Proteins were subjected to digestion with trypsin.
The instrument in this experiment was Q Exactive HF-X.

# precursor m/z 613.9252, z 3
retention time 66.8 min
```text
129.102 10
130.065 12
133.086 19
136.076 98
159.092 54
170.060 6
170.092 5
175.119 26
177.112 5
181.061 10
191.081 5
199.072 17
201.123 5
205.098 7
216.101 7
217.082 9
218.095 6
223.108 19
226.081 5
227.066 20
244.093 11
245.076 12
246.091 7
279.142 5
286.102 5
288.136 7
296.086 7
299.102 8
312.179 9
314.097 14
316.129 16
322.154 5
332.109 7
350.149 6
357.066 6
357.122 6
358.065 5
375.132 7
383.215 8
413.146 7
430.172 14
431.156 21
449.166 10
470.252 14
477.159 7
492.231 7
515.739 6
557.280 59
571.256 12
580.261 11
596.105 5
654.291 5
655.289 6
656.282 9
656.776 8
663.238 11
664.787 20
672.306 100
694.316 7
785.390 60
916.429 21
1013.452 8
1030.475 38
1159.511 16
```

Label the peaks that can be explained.
175.12 is y1 +R | 312.18 is y2 +H | 383.22 is y3 +A | 470.25 is y4 +S | 557.28 is y5 +S | 279.14 is y5++ | 672.31 is y6 +N[+0.9840] | 785.39 is y7 +L | 916.43 is y8 +M | 1030.48 is y9 +N | 515.74 is y9++ | 1159.51 is y10 +E | 580.26 is y10++ | 245.08 is b2 +ED | 332.11 is b3 +S | 654.29 is y6-H2O | 1013.45 is y9-NH3 | 571.26 is y10-H2O++ | 664.79 is y11-NH3++ | 227.07 is b2-H2O | 314.10 is b3-H2O | 477.16 is b4-H2O | 663.24 is b5-H2O | 217.08 is a2 | 218.10 is internal-NM-CO | 226.08 is internal-EN-H2O | 244.09 is internal-EN | 246.09 is internal-NM | 288.14 is internal-WE-CO | 316.13 is internal-WE | 322.15 is internal-YW-CO | 350.15 is internal-YW | 357.12 is internal-ENM-H2O | 375.13 is internal-ENM | 430.17 is internal-WEN | 136.08 is Imm-Y | 159.09 is Imm-W

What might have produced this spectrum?
EDSYWENMLN[+0.9840]SSAHR
How sure: confident, 99%

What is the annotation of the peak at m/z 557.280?
The identity of the m/z 557.280 peak is y5: the last 5 residues (SSAHR), charge 1+.